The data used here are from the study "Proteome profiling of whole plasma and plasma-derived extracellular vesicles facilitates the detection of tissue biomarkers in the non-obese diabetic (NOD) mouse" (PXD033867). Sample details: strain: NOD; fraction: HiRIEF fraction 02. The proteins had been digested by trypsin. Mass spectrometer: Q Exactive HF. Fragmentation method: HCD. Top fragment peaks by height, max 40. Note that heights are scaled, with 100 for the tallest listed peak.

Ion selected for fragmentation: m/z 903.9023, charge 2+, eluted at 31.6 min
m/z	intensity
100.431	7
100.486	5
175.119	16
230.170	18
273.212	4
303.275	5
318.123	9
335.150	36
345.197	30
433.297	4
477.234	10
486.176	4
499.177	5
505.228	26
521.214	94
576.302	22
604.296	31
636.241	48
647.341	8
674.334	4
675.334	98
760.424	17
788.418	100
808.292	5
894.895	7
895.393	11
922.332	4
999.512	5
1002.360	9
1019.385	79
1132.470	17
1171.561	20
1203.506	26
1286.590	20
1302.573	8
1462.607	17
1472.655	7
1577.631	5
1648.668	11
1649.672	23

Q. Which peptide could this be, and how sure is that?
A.
  [TMT6plex]-DC[Carbamidomethyl]VALPNGDDGEC[Carbamidomethyl]R (99%)

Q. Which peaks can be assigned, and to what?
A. {"175.119": "y1", "230.170": "cleaved tag", "318.123": "y2-NH3", "335.150": "y2", "345.197": "b1", "477.234": "a2", "499.177": "int(PNGDD)", "505.228": "b2", "521.214": "y4", "576.302": "a3", "604.296": "b3", "636.241": "y5", "647.341": "a4", "675.334": "b4", "760.424": "a5", "788.418": "b5", "808.292": "y7", "894.895": "precursor-H2O(2+)", "895.393": "precursor-NH3(2+)", "922.332": "y8", "999.512": "b7", "1002.360": "y9-NH3", "1019.385": "y9", "1132.470": "y10", "1171.561": "b9", "1203.506": "y11", "1286.590": "b10", "1302.573": "y12", "1462.607": "y13", "1472.655": "b12"}

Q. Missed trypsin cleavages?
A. No site was missed.

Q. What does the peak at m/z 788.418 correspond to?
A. m/z 788.418 is labelled b5, which refers to the first 5 residues (DCVAL), charge 1+.

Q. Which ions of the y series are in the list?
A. y1, y2, y4, y5, y7, y8, y9, y10, y11, y12 and y13.